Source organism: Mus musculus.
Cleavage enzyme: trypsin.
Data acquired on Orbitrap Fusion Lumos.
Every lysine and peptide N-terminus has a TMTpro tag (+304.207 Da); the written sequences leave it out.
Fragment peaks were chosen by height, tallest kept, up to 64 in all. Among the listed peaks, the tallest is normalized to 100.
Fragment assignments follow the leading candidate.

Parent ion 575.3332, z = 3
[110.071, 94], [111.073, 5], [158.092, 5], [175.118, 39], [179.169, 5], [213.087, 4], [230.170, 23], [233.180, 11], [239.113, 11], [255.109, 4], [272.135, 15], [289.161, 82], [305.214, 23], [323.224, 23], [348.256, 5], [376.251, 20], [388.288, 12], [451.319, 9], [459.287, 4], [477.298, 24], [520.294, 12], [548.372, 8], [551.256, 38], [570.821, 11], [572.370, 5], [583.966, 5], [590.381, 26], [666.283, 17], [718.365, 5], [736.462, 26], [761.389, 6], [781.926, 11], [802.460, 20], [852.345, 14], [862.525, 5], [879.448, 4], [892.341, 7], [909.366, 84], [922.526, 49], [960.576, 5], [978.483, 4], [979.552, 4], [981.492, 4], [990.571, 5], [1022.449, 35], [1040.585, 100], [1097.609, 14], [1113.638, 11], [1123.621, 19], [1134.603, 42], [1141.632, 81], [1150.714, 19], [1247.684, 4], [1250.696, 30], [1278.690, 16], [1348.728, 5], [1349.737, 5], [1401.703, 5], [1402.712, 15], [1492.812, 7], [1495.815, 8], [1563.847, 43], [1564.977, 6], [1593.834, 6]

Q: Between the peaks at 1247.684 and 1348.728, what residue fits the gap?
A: Peak-to-peak difference 101.044; matches threonine (T), residue mass 101.048.

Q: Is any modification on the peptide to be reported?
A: No, nothing to report.

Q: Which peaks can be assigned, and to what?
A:
m/z 175.118: y1
m/z 736.462: y3
m/z 922.526: y5
m/z 1134.603: y7
m/z 1247.684: y8
m/z 1348.728: y9
m/z 376.251: b1
m/z 477.298: b2
m/z 590.381: b3
m/z 802.460: b5
m/z 158.092: y1-NH3
m/z 459.287: b2-H2O
m/z 572.370: b3-H2O
m/z 348.256: a1
m/z 305.214: cleaved tag
m/z 1349.737: y9 13C

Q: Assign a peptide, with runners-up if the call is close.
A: ATLPDADKER
Posterior probability: 99%

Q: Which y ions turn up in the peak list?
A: y1, y3, y5, y7, y8 and y9.